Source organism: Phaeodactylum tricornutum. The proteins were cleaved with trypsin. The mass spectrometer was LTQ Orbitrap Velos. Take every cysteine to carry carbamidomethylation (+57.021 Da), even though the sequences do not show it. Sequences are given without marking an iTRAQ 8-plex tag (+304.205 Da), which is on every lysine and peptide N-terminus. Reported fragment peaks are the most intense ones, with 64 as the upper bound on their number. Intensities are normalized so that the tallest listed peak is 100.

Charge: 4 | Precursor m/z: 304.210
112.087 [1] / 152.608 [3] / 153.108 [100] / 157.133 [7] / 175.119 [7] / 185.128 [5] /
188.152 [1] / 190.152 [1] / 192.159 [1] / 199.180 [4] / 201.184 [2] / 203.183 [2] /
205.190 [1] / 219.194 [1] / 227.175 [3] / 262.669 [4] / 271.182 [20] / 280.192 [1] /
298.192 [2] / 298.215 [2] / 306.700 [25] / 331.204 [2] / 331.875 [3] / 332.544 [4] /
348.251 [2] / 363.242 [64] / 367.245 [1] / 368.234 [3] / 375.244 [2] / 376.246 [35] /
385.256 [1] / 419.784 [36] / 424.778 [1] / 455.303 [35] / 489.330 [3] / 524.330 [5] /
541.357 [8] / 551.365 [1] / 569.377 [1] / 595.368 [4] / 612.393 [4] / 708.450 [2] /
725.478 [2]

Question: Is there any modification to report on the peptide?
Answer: No, none to report.

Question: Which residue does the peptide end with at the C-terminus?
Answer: Arginine, symbol R.

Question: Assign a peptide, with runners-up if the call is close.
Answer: AILAPLRR
Posterior probability: 0.90

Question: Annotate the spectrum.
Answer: y1 (175.119), y4 (541.357), y4^2 (271.182), y5 (612.393), y5^2 (306.700), y6 (725.478), y6^2 (363.242), y7^2 (419.784), y7^3 (280.192), b1 (376.246), b2 (489.330), y4-NH3 (524.330), y4-NH3^2 (262.669), y5-NH3 (595.368), y6-NH3 (708.450), a1 (348.251), internal LA-CO (157.133), internal LA (185.128), internal IL-CO (199.180), internal IL (227.175), internal PLR (367.245), R-NH3 immonium (112.087)